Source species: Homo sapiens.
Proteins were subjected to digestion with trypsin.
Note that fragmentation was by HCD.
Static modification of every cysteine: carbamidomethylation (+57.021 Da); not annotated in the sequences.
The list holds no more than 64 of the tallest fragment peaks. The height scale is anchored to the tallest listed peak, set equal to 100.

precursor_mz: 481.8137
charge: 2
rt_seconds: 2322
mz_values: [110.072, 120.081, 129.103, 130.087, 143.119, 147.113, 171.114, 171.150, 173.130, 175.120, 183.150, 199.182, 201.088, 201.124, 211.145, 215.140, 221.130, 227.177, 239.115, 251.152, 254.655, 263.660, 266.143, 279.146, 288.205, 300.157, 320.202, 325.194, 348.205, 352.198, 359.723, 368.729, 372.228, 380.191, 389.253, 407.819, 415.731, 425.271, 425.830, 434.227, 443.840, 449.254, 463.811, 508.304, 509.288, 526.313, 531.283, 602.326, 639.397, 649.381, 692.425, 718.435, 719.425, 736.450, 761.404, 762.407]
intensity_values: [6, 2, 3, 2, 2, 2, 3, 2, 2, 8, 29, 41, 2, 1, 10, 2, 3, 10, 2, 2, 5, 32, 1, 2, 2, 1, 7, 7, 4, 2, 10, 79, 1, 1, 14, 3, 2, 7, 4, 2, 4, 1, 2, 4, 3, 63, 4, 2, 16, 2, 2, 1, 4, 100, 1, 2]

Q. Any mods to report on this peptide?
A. No modifications to list.

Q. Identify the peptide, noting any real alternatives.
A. LLPIHTLR (99%)

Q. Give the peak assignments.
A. 175.120 = y_1 | 288.205 = y_2 | 389.253 = y_3 | 526.313 = y_4 | 263.660 = y_4^2+ | 639.397 = y_5 | 320.202 = y_5^2+ | 736.450 = y_6 | 368.729 = y_6^2+ | 425.271 = y_7^2+ | 227.177 = b_2 | 372.228 = y_3-NH3 | 508.304 = y_4-H2O | 509.288 = y_4-NH3 | 254.655 = y_4-H2O^2+ | 718.435 = y_6-H2O | 719.425 = y_6-NH3 | 359.723 = y_6-H2O^2+ | 199.182 = a_2 | 183.150 = int(LP-CO) | 211.145 = int(LP) | 215.140 = int(TL) | 239.115 = int(HT) | 251.152 = int(IH) | 348.205 = int(PIH) | 352.198 = int(IHT) | 449.254 = int(PIHT) | 110.072 = imm(H)

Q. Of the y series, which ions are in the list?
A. y1, y2, y3, y4, y5, y6 and y7.